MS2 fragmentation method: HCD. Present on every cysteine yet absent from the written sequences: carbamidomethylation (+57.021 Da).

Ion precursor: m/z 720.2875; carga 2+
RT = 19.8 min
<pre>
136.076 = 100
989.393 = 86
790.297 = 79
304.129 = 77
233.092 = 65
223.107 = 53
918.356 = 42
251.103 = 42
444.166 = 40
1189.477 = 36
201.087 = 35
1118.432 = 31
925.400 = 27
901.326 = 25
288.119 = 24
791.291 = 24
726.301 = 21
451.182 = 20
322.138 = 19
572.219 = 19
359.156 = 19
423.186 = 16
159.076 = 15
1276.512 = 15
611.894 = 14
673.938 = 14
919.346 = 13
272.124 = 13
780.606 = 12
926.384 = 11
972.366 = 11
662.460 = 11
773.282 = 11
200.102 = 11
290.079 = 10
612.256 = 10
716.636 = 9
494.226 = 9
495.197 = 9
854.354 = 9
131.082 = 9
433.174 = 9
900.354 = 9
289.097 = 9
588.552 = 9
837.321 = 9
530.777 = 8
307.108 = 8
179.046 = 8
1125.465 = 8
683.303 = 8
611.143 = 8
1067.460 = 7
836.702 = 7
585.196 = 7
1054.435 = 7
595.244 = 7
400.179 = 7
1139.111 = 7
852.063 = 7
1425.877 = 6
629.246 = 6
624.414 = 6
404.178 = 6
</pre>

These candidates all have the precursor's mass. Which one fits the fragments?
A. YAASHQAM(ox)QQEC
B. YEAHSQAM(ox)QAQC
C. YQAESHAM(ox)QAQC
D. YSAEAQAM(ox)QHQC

The answer is YSAEAQAM(ox)QHQC, option D. Count of matched b and y ions: 2 for A, 3 for B, 3 for C and 15 for D.

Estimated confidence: confident, 99%
Fragment annotation: 136.076 Imm-Y, 989.393 y8, 790.297 y6, 304.129 b3-18, 233.092 b2-18, 223.107 a2, 918.356 y7, 251.103 b2, 444.166 y3, 1189.477 y10, 201.087 AE internal, 1118.432 y9, 925.400 y8-64, 901.326 y7-17, 288.119 SAE internal, 726.301 y6-64, 451.182 b4, 322.138 b3, 572.219 y4, 359.156 SAEA internal, 423.186 a4, 159.076 SA internal, 1276.512 y11, 272.124 AEA internal, 972.366 y8-17, 773.282 y6-17, 200.102 AQ internal, 290.079 y2-17, 495.197 y8^2+, 854.354 y7-64, 131.082 SA-28 internal, 433.174 b4-18, 289.097 y2-18, 307.108 y2, 179.046 y1, 1054.435 y9-64, 595.244 y10^2+